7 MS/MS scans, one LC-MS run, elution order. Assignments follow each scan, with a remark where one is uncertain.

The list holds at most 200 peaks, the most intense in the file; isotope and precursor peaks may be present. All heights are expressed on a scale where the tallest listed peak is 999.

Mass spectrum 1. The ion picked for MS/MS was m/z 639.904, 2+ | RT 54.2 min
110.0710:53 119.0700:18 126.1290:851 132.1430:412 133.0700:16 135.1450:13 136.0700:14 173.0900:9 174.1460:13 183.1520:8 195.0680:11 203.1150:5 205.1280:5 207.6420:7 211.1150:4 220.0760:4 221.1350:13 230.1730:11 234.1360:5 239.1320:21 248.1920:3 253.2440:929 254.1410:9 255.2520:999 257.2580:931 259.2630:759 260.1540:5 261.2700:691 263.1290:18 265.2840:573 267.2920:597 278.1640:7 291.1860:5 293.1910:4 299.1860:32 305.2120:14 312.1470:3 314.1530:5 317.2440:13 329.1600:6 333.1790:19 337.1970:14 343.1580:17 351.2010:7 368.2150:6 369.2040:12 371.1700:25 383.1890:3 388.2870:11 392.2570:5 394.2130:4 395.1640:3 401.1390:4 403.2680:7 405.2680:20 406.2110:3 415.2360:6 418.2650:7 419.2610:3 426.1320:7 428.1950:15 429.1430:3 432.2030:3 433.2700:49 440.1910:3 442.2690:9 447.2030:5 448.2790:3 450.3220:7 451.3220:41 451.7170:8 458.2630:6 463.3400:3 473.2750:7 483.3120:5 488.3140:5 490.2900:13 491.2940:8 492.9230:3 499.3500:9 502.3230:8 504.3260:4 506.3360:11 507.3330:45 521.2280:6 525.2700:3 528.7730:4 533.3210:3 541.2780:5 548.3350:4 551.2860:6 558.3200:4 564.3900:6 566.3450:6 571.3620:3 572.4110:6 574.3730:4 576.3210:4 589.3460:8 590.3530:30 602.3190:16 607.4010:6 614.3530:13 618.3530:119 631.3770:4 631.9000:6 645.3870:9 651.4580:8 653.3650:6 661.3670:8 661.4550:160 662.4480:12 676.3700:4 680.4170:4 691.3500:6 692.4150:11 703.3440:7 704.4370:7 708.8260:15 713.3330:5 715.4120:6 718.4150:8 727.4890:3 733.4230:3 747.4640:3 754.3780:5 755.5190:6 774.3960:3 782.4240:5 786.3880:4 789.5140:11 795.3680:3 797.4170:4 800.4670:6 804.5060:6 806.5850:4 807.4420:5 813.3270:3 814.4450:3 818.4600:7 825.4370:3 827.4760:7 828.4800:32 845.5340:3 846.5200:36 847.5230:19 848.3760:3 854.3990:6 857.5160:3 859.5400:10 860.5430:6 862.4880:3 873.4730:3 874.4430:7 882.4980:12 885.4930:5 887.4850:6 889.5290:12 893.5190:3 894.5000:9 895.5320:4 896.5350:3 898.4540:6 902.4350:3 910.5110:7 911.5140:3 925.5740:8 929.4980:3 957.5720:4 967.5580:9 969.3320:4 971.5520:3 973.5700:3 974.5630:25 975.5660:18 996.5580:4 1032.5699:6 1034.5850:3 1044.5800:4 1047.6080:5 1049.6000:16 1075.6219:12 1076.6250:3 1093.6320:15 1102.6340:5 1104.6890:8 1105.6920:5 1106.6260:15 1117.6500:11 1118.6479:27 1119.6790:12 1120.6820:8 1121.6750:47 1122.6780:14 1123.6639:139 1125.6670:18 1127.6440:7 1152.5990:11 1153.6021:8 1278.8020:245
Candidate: (+304.21)-QGPAGLK(+304.21) - 80%
Neutral mass: 1277.793 Da
Explained peaks:
y1 +K(+304.21)	451.3220
y2 +L	564.3900
y5 +PAG	789.5140
y6 +G	846.5200
b1 +(+304.21)-Q	433.2700
b2 +G	490.2900
b5 +PAG	715.4120
b6 +L	828.4800
a1	405.2680
p-NH3++	631.3770
intact tag	305.2120
reporter	126.1290
reporter	132.1430
reporter	135.1450
b2 M+1	491.2940
y6 M+1	847.5230

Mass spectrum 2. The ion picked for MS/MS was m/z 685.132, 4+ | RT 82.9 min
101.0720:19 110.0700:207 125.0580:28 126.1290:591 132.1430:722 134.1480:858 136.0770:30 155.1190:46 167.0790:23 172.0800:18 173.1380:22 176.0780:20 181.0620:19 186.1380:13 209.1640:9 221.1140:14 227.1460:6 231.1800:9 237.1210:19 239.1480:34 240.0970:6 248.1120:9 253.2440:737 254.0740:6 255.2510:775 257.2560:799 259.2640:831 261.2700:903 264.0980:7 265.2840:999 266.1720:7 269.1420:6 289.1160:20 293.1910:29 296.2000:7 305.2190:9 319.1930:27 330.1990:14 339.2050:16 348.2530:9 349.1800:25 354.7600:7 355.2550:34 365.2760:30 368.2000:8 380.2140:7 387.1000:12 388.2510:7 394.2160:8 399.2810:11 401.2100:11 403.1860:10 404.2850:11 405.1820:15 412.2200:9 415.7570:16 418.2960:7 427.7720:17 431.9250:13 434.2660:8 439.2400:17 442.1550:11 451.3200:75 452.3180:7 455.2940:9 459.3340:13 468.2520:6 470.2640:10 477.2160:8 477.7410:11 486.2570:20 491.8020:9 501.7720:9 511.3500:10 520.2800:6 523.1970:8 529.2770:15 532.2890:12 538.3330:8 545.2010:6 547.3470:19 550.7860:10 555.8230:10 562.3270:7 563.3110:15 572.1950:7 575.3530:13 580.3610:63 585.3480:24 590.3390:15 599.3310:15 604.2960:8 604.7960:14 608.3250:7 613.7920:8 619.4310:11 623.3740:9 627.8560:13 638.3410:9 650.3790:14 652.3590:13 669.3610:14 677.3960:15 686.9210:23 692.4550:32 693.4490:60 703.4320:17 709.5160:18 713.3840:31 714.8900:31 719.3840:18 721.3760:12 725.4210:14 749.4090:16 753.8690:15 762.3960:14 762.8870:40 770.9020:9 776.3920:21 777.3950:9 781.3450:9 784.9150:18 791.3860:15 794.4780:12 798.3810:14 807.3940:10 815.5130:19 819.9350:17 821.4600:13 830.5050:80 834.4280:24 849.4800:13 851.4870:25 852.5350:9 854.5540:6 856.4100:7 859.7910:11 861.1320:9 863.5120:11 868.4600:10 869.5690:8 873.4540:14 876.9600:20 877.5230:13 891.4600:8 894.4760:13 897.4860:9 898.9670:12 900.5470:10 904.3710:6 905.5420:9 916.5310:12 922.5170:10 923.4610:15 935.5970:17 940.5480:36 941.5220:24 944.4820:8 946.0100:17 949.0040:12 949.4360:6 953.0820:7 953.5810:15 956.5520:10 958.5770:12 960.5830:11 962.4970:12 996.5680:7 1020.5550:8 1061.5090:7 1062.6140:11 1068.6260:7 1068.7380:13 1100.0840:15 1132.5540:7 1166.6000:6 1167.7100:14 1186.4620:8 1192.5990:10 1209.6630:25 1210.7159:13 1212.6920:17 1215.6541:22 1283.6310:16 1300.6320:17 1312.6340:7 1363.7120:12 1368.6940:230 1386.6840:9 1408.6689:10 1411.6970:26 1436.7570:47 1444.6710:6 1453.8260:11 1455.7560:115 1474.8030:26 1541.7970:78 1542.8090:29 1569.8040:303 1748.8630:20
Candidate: (+304.21)-K(+304.21)DEESGGGSNPLQHLEK(+304.21) - 90%
Intensity explained: 31%; Neutral mass: 2736.499 Da
Explained peaks:
y1 +K(+304.21)	451.3200
y2 +E	580.3610
y3 +L	693.4490
y4 +H	830.5050
y4++	415.7570
y5 +Q	958.5770
b2 +(+304.21)-K(+304.21)D	852.5350
b4++ +EE	555.8230
b5++ +S	599.3310
b9	1455.7560
b10 +N	1569.8040
y5-H2O	940.5480
b9-H2O++	719.3840
b10-H2O++	776.3920
a1	709.5160
a3	953.5810
a10	1541.7970
immonium Q	101.0720
immonium H	110.0700
reporter	126.1290
reporter	132.1430
reporter	134.1480
a10 M+1	1542.8090

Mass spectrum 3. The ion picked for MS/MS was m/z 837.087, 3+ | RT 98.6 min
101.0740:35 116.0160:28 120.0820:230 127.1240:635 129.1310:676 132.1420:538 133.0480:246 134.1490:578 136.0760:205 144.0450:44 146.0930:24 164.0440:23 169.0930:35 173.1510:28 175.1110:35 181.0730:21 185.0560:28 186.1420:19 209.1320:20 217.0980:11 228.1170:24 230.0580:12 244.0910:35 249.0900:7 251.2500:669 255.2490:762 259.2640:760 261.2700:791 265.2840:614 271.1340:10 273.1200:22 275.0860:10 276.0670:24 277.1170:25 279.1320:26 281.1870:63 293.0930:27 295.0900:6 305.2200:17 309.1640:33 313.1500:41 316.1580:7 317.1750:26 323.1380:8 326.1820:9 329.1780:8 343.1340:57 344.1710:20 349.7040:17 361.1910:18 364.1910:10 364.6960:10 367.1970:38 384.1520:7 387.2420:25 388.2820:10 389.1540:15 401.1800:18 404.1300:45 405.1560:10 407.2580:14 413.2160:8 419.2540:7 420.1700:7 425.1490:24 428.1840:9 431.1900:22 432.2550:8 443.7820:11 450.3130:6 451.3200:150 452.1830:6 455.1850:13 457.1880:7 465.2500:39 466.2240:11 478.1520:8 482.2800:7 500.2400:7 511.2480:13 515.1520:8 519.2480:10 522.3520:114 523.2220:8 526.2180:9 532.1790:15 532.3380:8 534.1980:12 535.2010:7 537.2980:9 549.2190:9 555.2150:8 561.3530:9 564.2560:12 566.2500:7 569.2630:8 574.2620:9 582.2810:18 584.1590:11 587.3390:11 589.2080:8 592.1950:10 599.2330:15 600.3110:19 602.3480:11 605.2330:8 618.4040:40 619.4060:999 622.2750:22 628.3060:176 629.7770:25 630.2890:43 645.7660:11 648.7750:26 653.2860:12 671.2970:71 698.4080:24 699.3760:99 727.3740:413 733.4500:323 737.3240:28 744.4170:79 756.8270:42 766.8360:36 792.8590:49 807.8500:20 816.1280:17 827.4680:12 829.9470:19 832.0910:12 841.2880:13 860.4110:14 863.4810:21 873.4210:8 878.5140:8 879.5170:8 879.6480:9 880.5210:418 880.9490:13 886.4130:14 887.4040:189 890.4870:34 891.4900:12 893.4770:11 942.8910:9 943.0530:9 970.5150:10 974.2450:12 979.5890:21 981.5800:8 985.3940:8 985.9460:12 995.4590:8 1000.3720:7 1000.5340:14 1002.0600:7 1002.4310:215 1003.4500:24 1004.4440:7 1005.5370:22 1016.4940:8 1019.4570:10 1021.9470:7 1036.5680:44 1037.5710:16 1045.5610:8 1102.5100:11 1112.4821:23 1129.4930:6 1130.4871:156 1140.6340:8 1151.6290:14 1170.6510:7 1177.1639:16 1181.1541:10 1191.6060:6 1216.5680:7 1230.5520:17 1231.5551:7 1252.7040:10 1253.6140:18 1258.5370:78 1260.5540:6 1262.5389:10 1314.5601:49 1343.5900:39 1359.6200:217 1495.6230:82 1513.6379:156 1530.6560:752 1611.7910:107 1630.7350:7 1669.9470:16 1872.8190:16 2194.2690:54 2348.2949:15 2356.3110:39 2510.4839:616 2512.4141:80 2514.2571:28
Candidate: (+304.21)-C(+57.02)YVC(+57.02)DQQTNGVFNPAK(+304.21) - 99%
Intensity explained: 49%; Neutral mass: 2508.239 Da
Explained peaks:
y1 +K(+304.21)	451.3200
y2 +A	522.3520
y3 +P	619.4060
y4 +N	733.4500
y5 +F	880.5210
y6 +V	979.5890
b1 +(+304.21)-C(+57.02)	465.2500
b2 +Y	628.3060
b3 +V	727.3740
b4 +C(+57.02)	887.4040
b5 +D	1002.4310
b6 +Q	1130.4871
b7 +Q	1258.5370
b10 +TNG	1530.6560
y5-NH3	863.4810
y5-NH3++	432.2550
b6-H2O	1112.4821
b10-NH3	1513.6379
b13-H2O	1872.8190
a2	600.3110
a3	699.3760
a7	1230.5520
int(DQ)	244.0910
int(TNG)	273.1200
int(C(+57.02)DQQ)	532.1790
immonium F	120.0820
immonium Y	136.0760
reporter	127.1240
reporter	129.1310
reporter	132.1420
reporter	134.1490
a7 M+1	1231.5551

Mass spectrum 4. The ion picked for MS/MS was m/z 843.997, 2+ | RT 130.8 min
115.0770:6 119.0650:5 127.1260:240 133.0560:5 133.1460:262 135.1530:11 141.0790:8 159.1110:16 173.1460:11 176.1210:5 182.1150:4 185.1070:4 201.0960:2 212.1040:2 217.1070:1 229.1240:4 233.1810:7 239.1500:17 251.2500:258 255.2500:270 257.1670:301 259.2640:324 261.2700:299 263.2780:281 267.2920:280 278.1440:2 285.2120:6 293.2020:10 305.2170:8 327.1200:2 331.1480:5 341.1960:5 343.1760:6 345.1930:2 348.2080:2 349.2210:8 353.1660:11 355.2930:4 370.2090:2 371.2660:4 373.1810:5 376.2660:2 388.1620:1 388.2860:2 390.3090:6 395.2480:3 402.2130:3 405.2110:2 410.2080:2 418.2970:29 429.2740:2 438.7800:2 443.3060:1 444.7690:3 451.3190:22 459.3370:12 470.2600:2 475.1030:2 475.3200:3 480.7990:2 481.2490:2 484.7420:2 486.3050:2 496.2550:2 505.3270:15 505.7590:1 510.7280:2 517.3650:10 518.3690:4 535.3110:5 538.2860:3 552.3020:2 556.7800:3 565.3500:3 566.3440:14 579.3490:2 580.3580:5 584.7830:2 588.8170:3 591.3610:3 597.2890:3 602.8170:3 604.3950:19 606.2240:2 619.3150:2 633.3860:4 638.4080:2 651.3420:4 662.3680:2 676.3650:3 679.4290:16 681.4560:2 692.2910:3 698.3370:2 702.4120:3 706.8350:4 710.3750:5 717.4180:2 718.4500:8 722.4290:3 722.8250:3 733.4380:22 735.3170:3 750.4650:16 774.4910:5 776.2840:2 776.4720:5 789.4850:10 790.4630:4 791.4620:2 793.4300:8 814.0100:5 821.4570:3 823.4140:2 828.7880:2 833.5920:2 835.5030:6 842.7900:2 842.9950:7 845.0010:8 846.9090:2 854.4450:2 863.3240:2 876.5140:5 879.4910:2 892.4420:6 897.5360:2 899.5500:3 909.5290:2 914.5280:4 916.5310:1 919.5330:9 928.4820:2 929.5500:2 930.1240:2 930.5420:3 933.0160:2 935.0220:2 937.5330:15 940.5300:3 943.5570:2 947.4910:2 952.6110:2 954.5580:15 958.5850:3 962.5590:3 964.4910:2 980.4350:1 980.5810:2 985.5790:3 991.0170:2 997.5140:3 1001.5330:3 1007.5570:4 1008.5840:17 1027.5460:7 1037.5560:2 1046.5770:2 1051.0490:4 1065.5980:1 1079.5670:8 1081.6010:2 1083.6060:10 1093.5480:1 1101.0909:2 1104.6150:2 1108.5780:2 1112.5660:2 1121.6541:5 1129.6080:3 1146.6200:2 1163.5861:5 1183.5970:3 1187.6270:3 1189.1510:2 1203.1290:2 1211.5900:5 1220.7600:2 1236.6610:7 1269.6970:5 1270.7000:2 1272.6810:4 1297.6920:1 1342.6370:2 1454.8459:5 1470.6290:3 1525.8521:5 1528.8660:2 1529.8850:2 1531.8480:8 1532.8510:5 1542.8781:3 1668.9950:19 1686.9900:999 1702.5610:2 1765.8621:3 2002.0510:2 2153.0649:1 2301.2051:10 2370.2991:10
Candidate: (+304.21)-LSVEGFALDK(+304.21) - 90%
Intensity explained: 39%; Neutral mass: 1685.979 Da
Explained peaks:
y1 +K(+304.21)	451.3190
y2 +D	566.3440
y3 +L	679.4290
y4 +A	750.4650
y5 +F	897.5360
y6 +G	954.5580
y7 +E	1083.6060
y9 +SV	1269.6970
b1 +(+304.21)-L	418.2970
b2 +S	505.3270
b3 +V	604.3950
b4 +E	733.4380
b5 +G	790.4630
b6 +F	937.5330
b8 +AL	1121.6541
a6	909.5290
p	1686.9900
reporter	127.1260
reporter	133.1460
reporter	135.1530
b5 M+1	791.4620
y9 M+1	1270.7000

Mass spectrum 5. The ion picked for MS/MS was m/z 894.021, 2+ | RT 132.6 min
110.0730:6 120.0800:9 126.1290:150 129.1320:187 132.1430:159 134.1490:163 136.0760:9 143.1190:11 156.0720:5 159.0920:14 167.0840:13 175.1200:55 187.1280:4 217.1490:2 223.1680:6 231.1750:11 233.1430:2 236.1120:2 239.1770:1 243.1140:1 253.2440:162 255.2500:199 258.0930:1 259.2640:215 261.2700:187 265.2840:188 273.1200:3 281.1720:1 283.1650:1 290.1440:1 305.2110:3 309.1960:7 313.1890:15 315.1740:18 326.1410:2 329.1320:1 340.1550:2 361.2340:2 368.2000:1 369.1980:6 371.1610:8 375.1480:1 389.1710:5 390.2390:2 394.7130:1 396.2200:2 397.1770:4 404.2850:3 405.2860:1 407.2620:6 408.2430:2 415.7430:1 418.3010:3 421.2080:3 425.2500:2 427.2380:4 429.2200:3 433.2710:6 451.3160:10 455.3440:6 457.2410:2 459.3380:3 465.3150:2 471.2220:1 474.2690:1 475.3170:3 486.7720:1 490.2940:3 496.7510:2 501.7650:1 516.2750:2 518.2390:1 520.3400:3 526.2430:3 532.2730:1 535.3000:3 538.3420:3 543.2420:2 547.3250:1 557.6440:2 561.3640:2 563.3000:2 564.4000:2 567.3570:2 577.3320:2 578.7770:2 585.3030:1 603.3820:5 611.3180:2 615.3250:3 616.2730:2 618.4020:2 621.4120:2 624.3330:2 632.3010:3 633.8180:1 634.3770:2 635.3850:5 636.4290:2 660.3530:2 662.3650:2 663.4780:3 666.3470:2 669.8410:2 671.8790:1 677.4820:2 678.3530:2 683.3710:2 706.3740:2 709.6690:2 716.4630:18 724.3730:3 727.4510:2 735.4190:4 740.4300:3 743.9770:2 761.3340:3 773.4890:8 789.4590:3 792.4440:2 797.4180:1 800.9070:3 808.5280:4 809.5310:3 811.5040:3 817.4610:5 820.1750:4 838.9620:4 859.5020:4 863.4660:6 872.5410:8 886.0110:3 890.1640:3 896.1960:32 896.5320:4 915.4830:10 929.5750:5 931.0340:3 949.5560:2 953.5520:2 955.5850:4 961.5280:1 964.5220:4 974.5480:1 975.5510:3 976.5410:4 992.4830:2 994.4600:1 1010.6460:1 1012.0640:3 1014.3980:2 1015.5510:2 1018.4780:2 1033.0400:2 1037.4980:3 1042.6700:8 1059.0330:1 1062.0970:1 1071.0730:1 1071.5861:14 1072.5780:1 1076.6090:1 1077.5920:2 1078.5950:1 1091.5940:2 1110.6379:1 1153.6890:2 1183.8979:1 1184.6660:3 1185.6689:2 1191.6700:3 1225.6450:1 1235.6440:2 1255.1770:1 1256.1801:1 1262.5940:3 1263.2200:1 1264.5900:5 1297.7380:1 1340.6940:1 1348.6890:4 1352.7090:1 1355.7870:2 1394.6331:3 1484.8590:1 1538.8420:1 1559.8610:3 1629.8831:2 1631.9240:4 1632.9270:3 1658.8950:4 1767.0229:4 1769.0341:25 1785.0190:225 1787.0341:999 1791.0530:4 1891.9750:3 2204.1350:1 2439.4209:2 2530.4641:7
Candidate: (+304.21)-QGLIGVGLINVEDR - 60%
Neutral mass: 1786.027 Da
Explained peaks:
y1 +R	175.1200
y2 +D	290.1440
y5 +NVE	632.3010
y8 +GLI	915.4830
y10 +GV	1071.5861
y11 +I	1184.6660
y12 +L	1297.7380
b1 +(+304.21)-Q	433.2710
b2 +G	490.2940
b3 +L	603.3820
b4 +I	716.4630
b5 +G	773.4890
b6 +V	872.5410
b7 +G	929.5750
b8 +L	1042.6700
y2-NH3	273.1200
p	1787.0341
reporter	126.1290
reporter	129.1320
reporter	132.1430
reporter	134.1490
y11 M+1	1185.6689

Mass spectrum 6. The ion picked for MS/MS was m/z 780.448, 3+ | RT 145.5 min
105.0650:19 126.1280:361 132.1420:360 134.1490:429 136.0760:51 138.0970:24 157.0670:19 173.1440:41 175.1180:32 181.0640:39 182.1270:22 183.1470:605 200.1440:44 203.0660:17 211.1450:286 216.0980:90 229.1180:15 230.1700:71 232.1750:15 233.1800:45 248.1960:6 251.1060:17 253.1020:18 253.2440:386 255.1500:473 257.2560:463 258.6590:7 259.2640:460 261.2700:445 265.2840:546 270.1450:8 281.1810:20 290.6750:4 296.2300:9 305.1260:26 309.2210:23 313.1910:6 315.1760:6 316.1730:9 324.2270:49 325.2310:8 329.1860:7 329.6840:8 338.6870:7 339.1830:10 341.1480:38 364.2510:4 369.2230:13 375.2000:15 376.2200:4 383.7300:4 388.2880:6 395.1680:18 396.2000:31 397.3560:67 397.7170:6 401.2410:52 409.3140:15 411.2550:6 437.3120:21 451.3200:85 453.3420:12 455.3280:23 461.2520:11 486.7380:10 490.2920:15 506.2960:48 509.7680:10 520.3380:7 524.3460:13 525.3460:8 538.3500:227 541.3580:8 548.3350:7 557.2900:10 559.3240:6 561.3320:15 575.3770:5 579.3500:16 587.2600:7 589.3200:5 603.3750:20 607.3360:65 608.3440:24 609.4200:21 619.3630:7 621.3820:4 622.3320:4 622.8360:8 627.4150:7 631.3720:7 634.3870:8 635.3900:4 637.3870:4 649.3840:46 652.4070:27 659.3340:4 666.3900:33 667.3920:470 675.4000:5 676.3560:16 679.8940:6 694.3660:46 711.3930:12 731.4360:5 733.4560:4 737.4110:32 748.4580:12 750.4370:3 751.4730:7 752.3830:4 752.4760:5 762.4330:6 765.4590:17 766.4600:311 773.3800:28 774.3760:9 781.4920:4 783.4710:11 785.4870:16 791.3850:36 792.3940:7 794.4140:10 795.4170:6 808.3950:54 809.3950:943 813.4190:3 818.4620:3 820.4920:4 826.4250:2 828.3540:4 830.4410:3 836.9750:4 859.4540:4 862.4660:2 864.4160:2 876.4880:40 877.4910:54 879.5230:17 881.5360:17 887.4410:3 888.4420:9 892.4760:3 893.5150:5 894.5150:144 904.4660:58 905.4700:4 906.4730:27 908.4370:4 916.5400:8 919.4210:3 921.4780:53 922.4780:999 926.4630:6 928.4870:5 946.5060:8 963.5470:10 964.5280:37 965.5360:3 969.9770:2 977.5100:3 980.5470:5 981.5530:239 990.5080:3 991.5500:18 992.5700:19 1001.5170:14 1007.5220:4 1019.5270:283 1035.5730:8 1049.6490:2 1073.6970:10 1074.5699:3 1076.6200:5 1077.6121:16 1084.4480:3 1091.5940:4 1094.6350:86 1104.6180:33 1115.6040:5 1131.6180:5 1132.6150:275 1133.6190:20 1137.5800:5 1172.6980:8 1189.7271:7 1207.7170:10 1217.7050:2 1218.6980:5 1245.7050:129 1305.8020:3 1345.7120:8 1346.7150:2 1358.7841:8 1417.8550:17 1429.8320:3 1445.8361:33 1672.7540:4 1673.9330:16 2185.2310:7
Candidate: (+304.21)-SNTSDIPLLLSQVESK(+304.21) - 99%
Intensity explained: 60%; Neutral mass: 2338.322 Da
Explained peaks:
y1 +K(+304.21)	451.3200
y2 +S	538.3500
y3 +E	667.3920
y4 +V	766.4600
y4++	383.7300
y5 +Q	894.5150
y6 +S	981.5530
y7 +L	1094.6350
y8 +L	1207.7170
y10 +PL	1417.8550
b3 +(+304.21)-SNT	607.3360
b4 +S	694.3660
b5 +D	809.3950
b6 +I	922.4780
b7 +P	1019.5270
b8 +L	1132.6150
b9 +L	1245.7050
b10 +L	1358.7841
y2-H2O	520.3380
y3-H2O	649.3840
y4-H2O	748.4580
y5-NH3	877.4910
y6-H2O	963.5470
y6-NH3	964.5280
y7-H2O	1076.6200
y7-NH3	1077.6121
b3-H2O	589.3200
b4-H2O	676.3560
b5-H2O	791.3850
b6-H2O	904.4660
b7-H2O	1001.5170
a1	364.2510
a8	1104.6180
a9	1217.7050
int(IP-CO)	183.1470
int(SD)	203.0660
int(IP)	211.1450
int(NT)	216.0980
int(DI)	229.1180
int(IPL)	324.2270
int(IPLL)	437.3120
int(PLLLS)	524.3460
reporter	126.1280
reporter	132.1420
reporter	134.1490
int(IPL) M+1	325.2310
int(PLLLS) M+1	525.3460
b3 M+1	608.3440
b5-H2O M+1	792.3940
b6-H2O M+1	905.4700
y6-NH3 M+1	965.5360
b8 M+1	1133.6190

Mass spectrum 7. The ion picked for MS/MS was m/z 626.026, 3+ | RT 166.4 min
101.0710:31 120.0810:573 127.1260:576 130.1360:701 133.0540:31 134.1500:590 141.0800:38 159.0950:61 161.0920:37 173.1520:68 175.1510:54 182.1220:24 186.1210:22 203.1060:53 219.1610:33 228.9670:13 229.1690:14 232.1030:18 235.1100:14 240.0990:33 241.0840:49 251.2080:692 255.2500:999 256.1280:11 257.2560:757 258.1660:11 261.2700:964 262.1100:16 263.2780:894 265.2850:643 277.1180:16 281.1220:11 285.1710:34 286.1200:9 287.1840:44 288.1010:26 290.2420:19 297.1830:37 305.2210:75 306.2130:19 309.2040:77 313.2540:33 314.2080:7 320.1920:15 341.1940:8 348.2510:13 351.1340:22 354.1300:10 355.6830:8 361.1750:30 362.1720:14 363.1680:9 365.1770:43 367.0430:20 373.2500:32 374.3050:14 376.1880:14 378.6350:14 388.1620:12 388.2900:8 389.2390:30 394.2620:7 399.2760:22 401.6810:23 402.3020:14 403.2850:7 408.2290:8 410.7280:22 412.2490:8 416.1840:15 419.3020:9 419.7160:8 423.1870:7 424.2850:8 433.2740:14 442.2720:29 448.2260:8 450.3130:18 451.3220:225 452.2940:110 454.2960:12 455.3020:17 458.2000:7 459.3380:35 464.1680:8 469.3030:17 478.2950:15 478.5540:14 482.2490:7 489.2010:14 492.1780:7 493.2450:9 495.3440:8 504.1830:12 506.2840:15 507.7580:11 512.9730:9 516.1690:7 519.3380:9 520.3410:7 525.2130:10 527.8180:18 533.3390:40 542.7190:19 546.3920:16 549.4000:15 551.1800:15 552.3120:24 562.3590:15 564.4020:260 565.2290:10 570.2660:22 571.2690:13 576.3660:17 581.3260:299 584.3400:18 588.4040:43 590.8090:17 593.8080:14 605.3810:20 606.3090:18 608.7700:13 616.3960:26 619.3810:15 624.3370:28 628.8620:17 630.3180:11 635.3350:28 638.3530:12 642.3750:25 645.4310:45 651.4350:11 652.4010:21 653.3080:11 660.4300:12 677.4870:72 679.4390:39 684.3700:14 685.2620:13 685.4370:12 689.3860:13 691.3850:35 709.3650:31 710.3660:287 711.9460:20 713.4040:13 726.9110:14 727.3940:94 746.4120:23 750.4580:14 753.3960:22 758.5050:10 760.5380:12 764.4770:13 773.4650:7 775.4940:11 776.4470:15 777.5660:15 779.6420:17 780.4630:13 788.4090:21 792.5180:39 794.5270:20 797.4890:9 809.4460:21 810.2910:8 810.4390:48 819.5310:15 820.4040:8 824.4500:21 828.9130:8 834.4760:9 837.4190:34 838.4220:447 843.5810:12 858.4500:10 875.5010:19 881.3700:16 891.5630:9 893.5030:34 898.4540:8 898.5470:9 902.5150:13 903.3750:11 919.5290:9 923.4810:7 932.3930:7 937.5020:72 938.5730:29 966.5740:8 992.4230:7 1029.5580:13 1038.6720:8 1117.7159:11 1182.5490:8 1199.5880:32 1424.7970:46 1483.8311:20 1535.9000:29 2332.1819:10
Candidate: (+304.21)-FEEQVFDLLK(+304.21) - 99%
Intensity explained: 34%; Neutral mass: 1875.056 Da
Explained peaks:
y1 +K(+304.21)	451.3220
y2 +L	564.4020
y3 +L	677.4870
y4 +D	792.5180
y9	1424.7970
b2 +(+304.21)-FE	581.3260
b3 +E	710.3660
b4 +Q	838.4220
b5 +V	937.5020
b7 +FD	1199.5880
y2-H2O	546.3920
y4-NH3	775.4940
b4-H2O	820.4040
b7-NH3	1182.5490
a1	424.2850
int(VFD)	362.1720
int(FDL)	376.1880
immonium Q	101.0710
immonium F	120.0810
reporter	127.1260
reporter	130.1360
reporter	134.1500

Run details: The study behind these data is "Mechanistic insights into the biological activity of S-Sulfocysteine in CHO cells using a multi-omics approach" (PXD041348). The biological material was derived from Cricetulus griseus. Cell pellets lysed in RIPA, reduced/alkylated, on-bead trypsin digestion (KingFisher), TMTpro 16plex labeling, mixed, high-pH reversed-phase fractionation; nanoLC on Aurora C18 column with timsTOF Pro in DDA-PASEF positive mode. Conditions of this sample: run type: fraction series; strain: CHO-K1 GS; material: cells; extract: tryptic peptides, high pH reversed-phase fraction; fraction: fraction 3. Protease for the digest: trypsin. Run on timsTOF Pro.